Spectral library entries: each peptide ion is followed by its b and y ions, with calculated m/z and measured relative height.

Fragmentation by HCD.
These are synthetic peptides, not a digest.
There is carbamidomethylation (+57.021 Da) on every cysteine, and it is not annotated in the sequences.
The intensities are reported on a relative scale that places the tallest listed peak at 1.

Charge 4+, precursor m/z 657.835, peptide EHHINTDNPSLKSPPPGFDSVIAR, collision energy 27
173.089 (0.02) = b4+++
175.119 (0.14) = y1
180.124 (0.01) = y3++
229.658 (0.03) = y4++
246.156 (0.17) = y2
267.109 (0.16) = b2
273.174 (0.03) = y5++
316.151 (0.04) = b5++
330.687 (0.03) = y6++
359.240 (0.91) = y3
366.675 (0.03) = b6++
404.168 (0.14) = b3
404.222 (0.08) = y7++
424.188 (0.22) = b7++
458.309 (0.41) = y4
481.210 (0.41) = b8++
481.259 (0.07) = y9++
491.908 (0.04) = b13+++
517.252 (0.11) = b4
524.258 (0.34) = b14+++
529.736 (0.04) = b9++
529.785 (0.15) = y10++
545.341 (0.90) = y5
556.609 (0.05) = b15+++
556.642 (0.13) = y16+++
573.252 (0.08) = b10++
578.311 (0.26) = y11++
588.960 (0.01) = b16+++
607.967 (0.03) = b17+++
621.828 (0.03) = y12++
629.794 (0.05) = b11++
631.295 (0.09) = b5
656.990 (0.02) = b18+++
660.367 (1.00) = y6
685.875 (0.05) = y13++
693.842 (0.02) = b12++
724.343 (0.04) = b20+++
732.342 (0.03) = b6
737.358 (0.17) = b13++
742.417 (0.05) = y14++
785.884 (0.12) = b14++
788.077 (0.02) = y22+++
807.436 (0.18) = y7
833.763 (0.01) = y23+++
834.459 (0.18) = y16++
847.369 (0.18) = b7
864.457 (0.51) = y8
891.481 (0.05) = y17++
911.448 (0.37) = b17++
961.412 (0.30) = b8
961.510 (0.59) = y9
984.982 (0.05) = b18++
1042.495 (0.04) = b19++
1058.563 (0.07) = y10
1086.011 (0.03) = b20++
1145.497 (0.02) = b10
1155.616 (0.11) = y11
1242.648 (0.03) = y12
1258.581 (0.04) = b11
1386.676 (0.01) = b12
1473.708 (0.02) = b13

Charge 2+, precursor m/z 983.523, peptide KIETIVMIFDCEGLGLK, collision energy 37
147.113 (0.33) = y1
242.186 (0.25) = b2
260.197 (0.17) = y2
317.218 (0.86) = y3
371.229 (0.27) = b3
430.302 (0.29) = y4
472.277 (0.21) = b4
487.324 (1.00) = y5
585.361 (0.25) = b5
616.366 (0.19) = y6
684.429 (0.15) = b6
776.397 (0.82) = y7
815.470 (0.21) = b7
891.424 (0.32) = y8
928.554 (0.14) = b8
1038.492 (0.60) = y9
1151.577 (0.30) = y10
1190.649 (0.11) = b10
1282.617 (0.38) = y11
1381.685 (0.43) = y12

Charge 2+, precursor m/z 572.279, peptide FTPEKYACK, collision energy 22
147.113 (0.01) = y1
249.123 (0.15) = b2
307.143 (0.01) = y2
378.181 (0.01) = y3
448.221 (1.00) = y7++
475.219 (0.01) = b4
498.745 (0.07) = y8++
541.244 (0.02) = y4
603.314 (0.01) = b5
669.339 (0.02) = y5
766.377 (0.01) = b6
798.381 (0.01) = y6
837.414 (0.01) = b7
895.434 (0.31) = y7
996.482 (0.01) = y8
997.445 (0.01) = b8

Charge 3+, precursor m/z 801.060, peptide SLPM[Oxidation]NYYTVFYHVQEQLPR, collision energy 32
175.119 (0.07) = y1
201.123 (0.21) = b2
272.172 (0.32) = y2
298.176 (0.02) = b3
385.256 (0.13) = y3
445.212 (0.01) = b4
503.775 (0.47) = y8++
513.314 (0.22) = y4
585.307 (0.21) = y9++
642.357 (0.24) = y5
658.841 (0.27) = y10++
708.375 (0.18) = y11++
722.318 (0.03) = b6
758.899 (0.35) = y12++
770.416 (1.00) = y6
840.431 (0.57) = y13++
869.484 (0.83) = y7
885.381 (0.11) = b7
921.962 (0.22) = y14++
978.984 (0.55) = y15++
1006.543 (0.72) = y8
1052.501 (0.16) = y16++
1101.028 (0.15) = y17++
1169.606 (0.41) = y9
1316.675 (0.40) = y10
1415.743 (0.12) = y11
1516.791 (0.14) = y12
1679.854 (0.06) = y13
1842.917 (0.02) = y14